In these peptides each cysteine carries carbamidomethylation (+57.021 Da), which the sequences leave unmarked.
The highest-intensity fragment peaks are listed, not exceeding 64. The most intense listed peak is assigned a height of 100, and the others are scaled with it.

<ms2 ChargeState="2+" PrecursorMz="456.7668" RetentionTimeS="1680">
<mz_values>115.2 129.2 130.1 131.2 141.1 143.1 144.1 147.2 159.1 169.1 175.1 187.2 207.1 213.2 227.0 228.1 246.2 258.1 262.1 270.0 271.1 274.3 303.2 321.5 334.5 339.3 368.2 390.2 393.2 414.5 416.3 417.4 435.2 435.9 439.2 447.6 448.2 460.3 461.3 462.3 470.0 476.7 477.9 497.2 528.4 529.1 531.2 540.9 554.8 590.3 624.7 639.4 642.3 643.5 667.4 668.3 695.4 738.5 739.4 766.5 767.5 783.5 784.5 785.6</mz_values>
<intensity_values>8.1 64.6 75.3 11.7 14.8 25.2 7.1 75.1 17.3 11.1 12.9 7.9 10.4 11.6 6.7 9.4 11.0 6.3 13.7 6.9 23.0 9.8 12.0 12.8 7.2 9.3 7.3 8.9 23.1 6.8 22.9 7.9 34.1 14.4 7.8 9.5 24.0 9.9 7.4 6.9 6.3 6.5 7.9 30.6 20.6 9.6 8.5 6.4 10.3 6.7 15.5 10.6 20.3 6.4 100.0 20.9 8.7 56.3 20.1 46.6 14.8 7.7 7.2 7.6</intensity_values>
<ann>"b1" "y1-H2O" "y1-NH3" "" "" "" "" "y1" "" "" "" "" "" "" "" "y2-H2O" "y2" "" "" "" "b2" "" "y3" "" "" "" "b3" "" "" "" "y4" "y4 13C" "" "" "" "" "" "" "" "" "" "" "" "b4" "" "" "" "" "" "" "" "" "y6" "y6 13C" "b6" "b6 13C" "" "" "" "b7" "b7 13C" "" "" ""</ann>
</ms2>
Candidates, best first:
  (+43.01)-ARPELGVK | probable
Modifications: carbamylation on the N-terminus
Elemental formula: C39H69N13O12
Calculated mass: 911.5189 Da
Matched intensity: 49%
Backbone bonds with an ion: 7 of 7
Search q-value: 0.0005
Observed mass: 911.519 Da

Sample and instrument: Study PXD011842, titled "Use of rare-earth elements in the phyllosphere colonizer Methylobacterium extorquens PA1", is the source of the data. Sample: Methylorubrum extorquens PA1. Sample conditions: strain: PA1; material: bacterial cells. Digested with trypsin. Measured on Orbitrap Fusion (HCD). Fragment tolerance: 0.5 m/z.